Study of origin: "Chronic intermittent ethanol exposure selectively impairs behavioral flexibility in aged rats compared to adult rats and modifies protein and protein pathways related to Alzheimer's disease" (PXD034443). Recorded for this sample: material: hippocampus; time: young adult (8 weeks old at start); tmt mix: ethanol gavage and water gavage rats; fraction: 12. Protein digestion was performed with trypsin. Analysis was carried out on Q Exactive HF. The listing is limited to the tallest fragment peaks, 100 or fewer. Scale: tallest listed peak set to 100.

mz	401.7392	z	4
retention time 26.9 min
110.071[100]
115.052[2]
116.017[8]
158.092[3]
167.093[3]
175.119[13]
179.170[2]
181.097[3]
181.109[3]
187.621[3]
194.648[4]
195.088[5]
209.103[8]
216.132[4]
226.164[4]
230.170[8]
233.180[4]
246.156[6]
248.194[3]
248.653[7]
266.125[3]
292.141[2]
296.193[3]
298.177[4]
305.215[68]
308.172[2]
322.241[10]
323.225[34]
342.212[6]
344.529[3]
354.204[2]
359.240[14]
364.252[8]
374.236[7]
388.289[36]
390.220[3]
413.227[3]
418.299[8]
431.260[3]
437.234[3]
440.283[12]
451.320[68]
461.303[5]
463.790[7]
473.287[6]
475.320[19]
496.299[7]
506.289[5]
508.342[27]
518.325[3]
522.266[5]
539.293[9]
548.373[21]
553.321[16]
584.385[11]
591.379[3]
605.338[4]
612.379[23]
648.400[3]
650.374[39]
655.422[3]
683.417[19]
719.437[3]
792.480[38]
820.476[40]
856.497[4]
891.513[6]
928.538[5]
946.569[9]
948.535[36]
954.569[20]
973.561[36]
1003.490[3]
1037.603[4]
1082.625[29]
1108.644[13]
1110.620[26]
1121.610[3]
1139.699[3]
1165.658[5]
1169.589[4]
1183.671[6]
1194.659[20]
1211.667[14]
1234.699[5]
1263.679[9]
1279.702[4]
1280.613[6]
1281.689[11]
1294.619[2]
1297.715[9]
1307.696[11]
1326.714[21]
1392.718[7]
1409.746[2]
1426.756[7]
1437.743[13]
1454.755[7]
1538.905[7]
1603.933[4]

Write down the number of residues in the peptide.
Number of residues: 9.

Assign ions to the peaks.
* 110.071 = imm(H)
* 158.092 = y1-NH3
* 175.119 = y1
* 246.156 = y2
* 248.653 = y4++
* 292.141 = PGH internal
* 305.215 = tag ion
* 308.172 = GHL internal
* 342.212 = y3-NH3
* 359.240 = y3
* 496.299 = y4
* 522.266 = b2
* 553.321 = y5
* 650.374 = y6
* 954.569 = b3
* 1108.644 = b5
* 1139.699 = y8
* 1603.933 = precursor

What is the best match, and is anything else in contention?
1. (tmtpro)-C(cam)GK(tmtpro)PGHLAR: 99%

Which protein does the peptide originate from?
CCHC-type zinc finger nucleic acid binding protein (Cnbp, P62634), residues 101 to 109 (other genes whose proteins hold it: 1).